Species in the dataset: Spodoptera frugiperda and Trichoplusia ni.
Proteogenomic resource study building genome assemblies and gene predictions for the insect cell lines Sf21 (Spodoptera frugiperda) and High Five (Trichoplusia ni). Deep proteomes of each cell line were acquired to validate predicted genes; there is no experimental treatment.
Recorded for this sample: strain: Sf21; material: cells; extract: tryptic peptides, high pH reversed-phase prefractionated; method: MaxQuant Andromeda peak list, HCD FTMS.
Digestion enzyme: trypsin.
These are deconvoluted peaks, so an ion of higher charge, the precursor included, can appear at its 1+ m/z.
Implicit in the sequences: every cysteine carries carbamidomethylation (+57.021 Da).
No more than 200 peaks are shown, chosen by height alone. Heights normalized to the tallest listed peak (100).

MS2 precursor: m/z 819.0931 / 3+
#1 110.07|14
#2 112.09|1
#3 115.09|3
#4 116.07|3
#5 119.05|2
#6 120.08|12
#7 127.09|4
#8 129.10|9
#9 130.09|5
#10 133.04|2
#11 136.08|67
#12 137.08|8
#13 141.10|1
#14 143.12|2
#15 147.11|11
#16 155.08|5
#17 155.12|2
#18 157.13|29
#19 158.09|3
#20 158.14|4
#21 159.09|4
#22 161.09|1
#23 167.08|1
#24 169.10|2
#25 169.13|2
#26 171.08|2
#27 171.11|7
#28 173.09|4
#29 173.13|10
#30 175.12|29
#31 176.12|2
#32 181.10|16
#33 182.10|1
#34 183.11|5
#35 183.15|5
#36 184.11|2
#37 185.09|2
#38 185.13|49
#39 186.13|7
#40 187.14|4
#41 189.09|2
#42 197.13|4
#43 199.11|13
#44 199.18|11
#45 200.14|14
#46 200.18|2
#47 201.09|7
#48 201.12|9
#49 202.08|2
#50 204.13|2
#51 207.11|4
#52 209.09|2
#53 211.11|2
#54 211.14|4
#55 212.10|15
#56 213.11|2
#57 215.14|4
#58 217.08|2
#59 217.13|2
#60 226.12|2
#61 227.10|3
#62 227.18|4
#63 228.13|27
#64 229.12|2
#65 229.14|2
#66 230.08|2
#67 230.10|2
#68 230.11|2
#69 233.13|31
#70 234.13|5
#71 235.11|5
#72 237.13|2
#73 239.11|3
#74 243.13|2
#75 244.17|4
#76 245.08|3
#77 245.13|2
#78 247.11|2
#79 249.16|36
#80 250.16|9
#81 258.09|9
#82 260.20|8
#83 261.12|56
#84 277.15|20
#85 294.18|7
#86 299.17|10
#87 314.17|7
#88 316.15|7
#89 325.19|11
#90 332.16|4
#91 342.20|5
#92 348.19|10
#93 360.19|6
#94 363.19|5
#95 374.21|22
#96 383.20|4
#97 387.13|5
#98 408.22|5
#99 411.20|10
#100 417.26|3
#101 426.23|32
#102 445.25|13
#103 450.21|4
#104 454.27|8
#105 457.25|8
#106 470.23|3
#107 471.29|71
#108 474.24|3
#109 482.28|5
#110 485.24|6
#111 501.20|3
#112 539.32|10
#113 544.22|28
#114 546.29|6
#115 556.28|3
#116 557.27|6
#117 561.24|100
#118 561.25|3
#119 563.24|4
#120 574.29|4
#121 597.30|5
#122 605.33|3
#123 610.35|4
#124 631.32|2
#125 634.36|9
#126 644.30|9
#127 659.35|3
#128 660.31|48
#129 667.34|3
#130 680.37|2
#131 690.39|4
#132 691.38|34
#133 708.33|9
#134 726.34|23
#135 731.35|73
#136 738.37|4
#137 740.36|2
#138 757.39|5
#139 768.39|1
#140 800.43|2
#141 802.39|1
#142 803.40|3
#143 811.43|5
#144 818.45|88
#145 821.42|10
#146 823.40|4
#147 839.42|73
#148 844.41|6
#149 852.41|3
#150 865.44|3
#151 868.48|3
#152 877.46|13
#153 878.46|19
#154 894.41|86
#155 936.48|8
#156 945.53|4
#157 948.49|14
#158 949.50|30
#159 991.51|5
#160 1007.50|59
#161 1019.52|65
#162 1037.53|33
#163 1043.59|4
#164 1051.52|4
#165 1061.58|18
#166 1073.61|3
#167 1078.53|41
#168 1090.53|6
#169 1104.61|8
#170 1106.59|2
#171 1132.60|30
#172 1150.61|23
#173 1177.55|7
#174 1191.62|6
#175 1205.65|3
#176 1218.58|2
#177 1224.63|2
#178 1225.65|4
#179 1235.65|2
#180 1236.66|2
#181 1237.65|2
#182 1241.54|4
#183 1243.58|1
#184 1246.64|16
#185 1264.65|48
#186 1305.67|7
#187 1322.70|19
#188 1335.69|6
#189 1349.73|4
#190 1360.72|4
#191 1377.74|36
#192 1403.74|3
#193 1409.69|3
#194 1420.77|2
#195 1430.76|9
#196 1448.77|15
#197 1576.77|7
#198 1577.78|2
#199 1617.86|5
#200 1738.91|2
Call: TATHVSELPTINLALYAVPCER
Conf.: 0.99
Modifications: only the fixed ones
Explained intensity: 61%
Cleavages seen: 16 of 21
Order not fixed by the main ion series: T1-A2, T3-H4, V5-S6, P19-E21
Fragment ions:
  110.07 Imm-H
  112.09 Imm-R-NH3
  133.04 Imm-C(cam)
  136.08 Imm-Y
  137.08 Imm-Y M+1
  143.12 internal-AV-CO
  155.08 b2-H2O
  157.13 internal-LA-CO
  158.09 y1-NH3
  158.14 internal-LA-CO M+1
  169.13 internal-VP-CO
  171.11 internal-AV
  173.09 b2
  175.12 y1
  176.12 y1 M+1
  181.10 internal-PT-H2O
  182.10 internal-PT-H2O M+1
  183.15 internal-LP-CO
  185.13 internal-LA
  186.13 internal-LA M+1
  187.14 internal-TI-CO
  189.09 internal-SE-CO
  197.13 internal-VP
  199.11 internal-PT
  200.14 internal-IN-CO
  207.11 internal-YA-CO
  211.14 internal-LP
  215.14 internal-TI
  217.08 internal-SE
  228.13 internal-IN
  229.14 internal-IN M+1
  230.10 internal-PC-CO
  235.11 internal-YA
  237.13 internal-HV
  239.11 internal-TH
  243.13 internal-EL
  249.16 internal-LY-CO
  250.16 internal-LY-CO M+1
  258.09 internal-PC
  277.15 internal-LY
  299.17 internal-NLA
  316.15 internal-VSE
  348.19 internal-ALY
  383.20 a4
  387.13 internal-PCE
  411.20 b4
  426.23 internal-PTIN
  539.32 internal-PTINL
  544.22 y4-NH3
  561.24 y4
  597.30 b6
  610.35 internal-PTINLA
  660.31 y5
  680.37 b13-H2O++
  708.33 b7-H2O
  726.34 b7
  731.35 y6
  811.43 a8
  821.42 b8-H2O
  839.42 b8
  894.41 y7
  936.48 b9
  1007.50 y8
  1019.52 b10-H2O
  1037.53 b10
  1078.53 y9
  1132.60 b11-H2O
  1150.61 b11
  1191.62 y10
  1236.66 a12
  1246.64 b12-H2O
  1264.65 b12
  1305.67 y11
  1349.73 a13
  1360.72 b13-NH3
  1377.74 b13
  1420.77 a14
  1430.76 b14-H2O
  1448.77 b14